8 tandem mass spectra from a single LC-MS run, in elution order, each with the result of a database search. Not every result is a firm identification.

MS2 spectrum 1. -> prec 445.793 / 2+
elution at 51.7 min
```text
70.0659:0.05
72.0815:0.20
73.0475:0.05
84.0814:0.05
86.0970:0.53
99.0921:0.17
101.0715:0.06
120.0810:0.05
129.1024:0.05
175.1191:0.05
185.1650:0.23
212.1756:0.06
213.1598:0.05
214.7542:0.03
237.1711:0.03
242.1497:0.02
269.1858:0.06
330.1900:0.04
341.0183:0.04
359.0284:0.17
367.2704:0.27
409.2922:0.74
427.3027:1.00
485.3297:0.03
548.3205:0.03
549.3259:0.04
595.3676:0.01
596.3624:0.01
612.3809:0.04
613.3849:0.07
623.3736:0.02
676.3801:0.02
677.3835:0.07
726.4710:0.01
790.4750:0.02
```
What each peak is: -
Candidates, best first: not identified

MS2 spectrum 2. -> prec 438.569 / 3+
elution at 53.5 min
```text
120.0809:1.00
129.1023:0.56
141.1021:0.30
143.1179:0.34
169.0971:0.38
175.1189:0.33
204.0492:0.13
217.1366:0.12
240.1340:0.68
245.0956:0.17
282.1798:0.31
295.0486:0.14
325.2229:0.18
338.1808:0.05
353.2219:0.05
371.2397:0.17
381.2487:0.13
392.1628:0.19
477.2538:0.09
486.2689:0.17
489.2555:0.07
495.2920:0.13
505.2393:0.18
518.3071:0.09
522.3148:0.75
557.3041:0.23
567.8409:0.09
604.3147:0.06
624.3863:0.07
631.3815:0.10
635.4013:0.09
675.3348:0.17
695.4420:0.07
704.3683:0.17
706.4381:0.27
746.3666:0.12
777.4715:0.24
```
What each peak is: 120.08 immonium F; 245.10 b2; 282.18 y2; 381.25 y3; 392.16 b3; 495.29 y4; 604.31 b5
Candidates, best first:
- PM[+15.9949]FIVNTNVPR[+10.0083] (85%)
- P[+15.9949]MFIVNTNVPR[+10.0083] (5%)
The peaks do not settle the modification site.
PTMs: oxidation on M2 and a heavy SILAC label on R11; Elemental formula: C52[13C]6H94N12[15N]4O16S; Calculated mass: 1312.6837 Da; Taxon: Mus musculus

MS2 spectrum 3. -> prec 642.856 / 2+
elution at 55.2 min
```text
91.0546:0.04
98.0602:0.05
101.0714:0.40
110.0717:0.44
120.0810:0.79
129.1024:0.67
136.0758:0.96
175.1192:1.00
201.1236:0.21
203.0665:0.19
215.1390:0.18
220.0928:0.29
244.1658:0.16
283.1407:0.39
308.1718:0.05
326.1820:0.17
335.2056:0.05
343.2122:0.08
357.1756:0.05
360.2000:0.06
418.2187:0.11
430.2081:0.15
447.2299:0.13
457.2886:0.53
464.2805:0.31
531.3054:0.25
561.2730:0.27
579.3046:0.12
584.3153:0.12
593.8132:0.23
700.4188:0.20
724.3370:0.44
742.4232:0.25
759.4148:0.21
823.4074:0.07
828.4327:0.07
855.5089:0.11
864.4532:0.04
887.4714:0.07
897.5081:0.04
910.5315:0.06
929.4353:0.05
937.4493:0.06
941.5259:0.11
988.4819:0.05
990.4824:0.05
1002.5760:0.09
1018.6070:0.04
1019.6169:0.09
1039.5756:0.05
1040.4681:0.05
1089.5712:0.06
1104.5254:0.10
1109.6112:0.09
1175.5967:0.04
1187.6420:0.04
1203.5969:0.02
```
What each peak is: 101.07 immonium Q; 120.08 immonium F; 175.12 y1; 283.14 b3; 343.21 y3-NH3; 430.21 b4; 457.29 y4; 742.42 y7; 828.43 b8; 855.51 y8; 1002.58 y9
Candidates, best first:
- PGQFLAVDPKGR (99%)
PTMs: none; Elemental formula: C58H93N17O16; Calculated mass: 1283.6986 Da; Taxon: Mus musculus

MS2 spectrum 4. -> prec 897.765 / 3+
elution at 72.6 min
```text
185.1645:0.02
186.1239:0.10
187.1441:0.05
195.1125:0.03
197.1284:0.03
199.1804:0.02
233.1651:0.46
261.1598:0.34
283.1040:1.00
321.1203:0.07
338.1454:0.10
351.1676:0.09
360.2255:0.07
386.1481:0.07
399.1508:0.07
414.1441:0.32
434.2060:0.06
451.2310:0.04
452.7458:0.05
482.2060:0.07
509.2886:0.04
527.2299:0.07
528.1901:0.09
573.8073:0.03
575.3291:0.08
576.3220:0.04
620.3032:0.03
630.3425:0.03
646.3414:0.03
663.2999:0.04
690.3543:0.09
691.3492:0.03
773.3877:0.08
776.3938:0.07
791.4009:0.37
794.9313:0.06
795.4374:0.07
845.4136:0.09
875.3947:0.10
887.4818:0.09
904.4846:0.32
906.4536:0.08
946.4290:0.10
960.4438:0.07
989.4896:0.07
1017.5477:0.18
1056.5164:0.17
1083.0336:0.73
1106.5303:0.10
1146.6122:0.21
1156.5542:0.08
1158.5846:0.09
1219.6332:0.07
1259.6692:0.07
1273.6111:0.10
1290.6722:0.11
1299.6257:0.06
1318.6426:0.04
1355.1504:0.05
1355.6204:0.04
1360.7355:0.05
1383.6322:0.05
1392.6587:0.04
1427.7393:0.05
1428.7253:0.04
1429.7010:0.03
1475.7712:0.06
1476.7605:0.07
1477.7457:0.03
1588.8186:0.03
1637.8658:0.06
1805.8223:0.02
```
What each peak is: 283.10 b3; 360.23 y3; 386.15 a4; 399.15 PGED internal; 414.14 b4; 527.23 b5; 528.19 PGEDE internal; 620.30 y5; 663.30 b7-H2O; 1083.03 y20^2; 1219.63 y11; 1290.67 y12; 1427.74 y13; 1637.87 y15
Candidates, best first:
- D[-18.0106]GQMLPGEDEPLHALVTANTMENVK (40%)

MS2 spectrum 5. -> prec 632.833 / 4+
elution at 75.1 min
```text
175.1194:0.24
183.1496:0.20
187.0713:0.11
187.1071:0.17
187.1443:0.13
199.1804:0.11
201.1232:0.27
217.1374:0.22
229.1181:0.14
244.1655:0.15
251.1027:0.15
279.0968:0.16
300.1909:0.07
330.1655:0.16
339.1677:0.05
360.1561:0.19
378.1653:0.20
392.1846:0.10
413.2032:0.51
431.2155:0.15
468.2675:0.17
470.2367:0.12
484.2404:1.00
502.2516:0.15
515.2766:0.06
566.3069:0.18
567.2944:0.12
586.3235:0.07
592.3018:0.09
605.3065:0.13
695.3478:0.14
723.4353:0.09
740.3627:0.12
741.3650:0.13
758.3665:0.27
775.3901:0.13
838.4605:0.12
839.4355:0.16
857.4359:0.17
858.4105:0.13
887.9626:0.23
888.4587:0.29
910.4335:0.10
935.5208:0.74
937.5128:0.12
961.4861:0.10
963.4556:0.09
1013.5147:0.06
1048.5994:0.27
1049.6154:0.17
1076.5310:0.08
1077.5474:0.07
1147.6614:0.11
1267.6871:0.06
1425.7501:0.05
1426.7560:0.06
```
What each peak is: 360.16 MID internal; 378.17 DYV internal; 468.27 y8^2; 723.44 y6; 740.36 b7-H2O; 741.37 b7-H2O isotope; 758.37 b7; 838.46 y7; 839.44 b8-H2O; 857.44 b8; 935.52 y8; 1048.60 y9; 1147.66 y10; 1425.75 y12; 1426.76 y12 isotope
Candidates, best first:
- LKGEDNTVMIDYVLPDFSTIKK at M+2 (85%)
PTMs: none; Elemental formula: C114H184N26O36S; Calculated mass: 2525.3087 Da; Taxon: Mus musculus

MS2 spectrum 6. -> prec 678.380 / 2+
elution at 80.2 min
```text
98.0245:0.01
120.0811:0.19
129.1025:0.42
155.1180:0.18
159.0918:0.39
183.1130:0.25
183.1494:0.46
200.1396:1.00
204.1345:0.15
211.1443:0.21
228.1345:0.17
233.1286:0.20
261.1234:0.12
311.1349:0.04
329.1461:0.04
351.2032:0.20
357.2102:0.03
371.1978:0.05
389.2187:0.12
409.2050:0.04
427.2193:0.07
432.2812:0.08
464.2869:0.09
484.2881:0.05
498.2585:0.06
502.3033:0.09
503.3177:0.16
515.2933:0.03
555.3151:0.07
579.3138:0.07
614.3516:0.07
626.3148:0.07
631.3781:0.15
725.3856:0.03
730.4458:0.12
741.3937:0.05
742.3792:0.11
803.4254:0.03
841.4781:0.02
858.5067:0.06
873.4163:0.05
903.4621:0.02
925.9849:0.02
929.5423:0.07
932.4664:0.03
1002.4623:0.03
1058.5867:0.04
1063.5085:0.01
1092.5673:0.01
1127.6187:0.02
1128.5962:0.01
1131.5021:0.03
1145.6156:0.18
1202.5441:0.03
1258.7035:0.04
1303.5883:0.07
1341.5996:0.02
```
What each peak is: 129.10 y1-H2O; 183.15 a2; 211.14 b2; 311.13 EAQ-H2O internal; 329.15 EAQ internal; 357.21 y7-NH3^2; 409.21 b4-H2O; 427.22 b4; 432.28 y4; 498.26 b5; 503.32 y5; 614.35 y6-NH3; 626.31 b6; 631.38 y6; 725.39 b7; 730.45 y7; 841.48 y8-NH3; 858.51 y8; 929.54 y9; 1058.59 y10; 1092.57 b11-H2O; 1128.60 y11-NH3; 1145.62 y11; 1258.70 y12
Candidates, best first:
- PLSEAQVQASVVK (99%)
PTMs: none; Elemental formula: C59H102N16O20; Calculated mass: 1354.7456 Da; Taxon: Mus musculus

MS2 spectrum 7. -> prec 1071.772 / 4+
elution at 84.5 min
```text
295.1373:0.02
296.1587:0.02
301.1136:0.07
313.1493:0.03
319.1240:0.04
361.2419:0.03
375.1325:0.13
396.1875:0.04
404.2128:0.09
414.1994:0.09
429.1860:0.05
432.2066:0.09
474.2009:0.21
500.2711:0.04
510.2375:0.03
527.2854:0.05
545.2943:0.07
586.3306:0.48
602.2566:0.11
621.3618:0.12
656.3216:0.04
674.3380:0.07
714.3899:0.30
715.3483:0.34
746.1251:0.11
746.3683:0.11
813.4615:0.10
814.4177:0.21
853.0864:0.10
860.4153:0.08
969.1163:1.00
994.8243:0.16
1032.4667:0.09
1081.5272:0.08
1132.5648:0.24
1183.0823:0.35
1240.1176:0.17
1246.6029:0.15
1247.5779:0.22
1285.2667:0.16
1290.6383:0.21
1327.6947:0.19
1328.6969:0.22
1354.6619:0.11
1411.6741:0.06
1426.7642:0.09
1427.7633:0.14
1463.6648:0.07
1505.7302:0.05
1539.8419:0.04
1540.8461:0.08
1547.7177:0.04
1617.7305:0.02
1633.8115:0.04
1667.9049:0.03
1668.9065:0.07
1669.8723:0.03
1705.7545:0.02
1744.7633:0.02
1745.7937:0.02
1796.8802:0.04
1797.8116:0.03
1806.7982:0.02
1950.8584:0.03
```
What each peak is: 301.11 b4-H2O; 319.12 b4; 361.24 y3; 404.21 a5; 414.20 b5-H2O; 429.19 HYQ internal; 432.21 b5; 527.29 b6-H2O; 545.29 b6; 621.36 y5; 656.32 b7-H2O; 674.34 b7; 860.42 b8; 1132.56 y10; 1183.08 y20^2; 1246.60 y11; 1354.66 y23^2; 1463.66 b14; 1505.73 y13; 1633.81 y14; 1796.88 y15
Candidates, best first:
- SSSGLLEWDSKSDALETLGFLNHYQMKNPN[-17.0265]GPYPYTLK (35%)

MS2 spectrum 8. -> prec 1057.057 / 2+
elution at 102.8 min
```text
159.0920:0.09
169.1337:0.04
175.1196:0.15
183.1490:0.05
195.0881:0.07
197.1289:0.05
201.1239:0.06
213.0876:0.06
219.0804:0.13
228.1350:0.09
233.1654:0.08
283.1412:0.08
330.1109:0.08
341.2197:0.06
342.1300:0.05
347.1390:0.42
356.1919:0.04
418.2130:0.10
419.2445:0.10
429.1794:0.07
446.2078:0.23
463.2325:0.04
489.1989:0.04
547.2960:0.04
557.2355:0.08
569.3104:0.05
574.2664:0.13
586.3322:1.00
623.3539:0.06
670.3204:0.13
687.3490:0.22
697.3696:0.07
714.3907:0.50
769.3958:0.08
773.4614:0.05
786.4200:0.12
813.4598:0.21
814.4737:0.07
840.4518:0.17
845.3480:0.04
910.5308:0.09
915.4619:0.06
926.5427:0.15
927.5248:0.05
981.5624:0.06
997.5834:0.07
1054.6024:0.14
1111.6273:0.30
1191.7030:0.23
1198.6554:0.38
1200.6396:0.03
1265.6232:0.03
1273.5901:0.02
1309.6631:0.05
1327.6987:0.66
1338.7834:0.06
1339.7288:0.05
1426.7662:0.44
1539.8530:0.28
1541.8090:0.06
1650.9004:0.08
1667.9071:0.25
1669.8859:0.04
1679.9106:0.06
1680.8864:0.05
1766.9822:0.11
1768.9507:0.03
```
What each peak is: 175.12 y1; 233.17 a2; 419.24 y3; 547.30 y4; 670.32 b12^2; 773.46 y6; 840.45 y14^2; 910.53 y7; 981.56 y8; 1191.70 y10; 1338.78 y11; 1679.91 y14
Candidates, best first:
- LFGDPDEFPLAHLLQPFR at M+1 (75%)

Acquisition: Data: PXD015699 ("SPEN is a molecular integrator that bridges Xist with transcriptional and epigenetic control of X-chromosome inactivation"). organism=Mus musculus. Conditions of this sample: material: nuclear extract; extract: GFP-trap immunoprecipitate. Proteolytic enzyme: trypsin. Instrument = Q Exactive HF-X; fragmentation = HCD.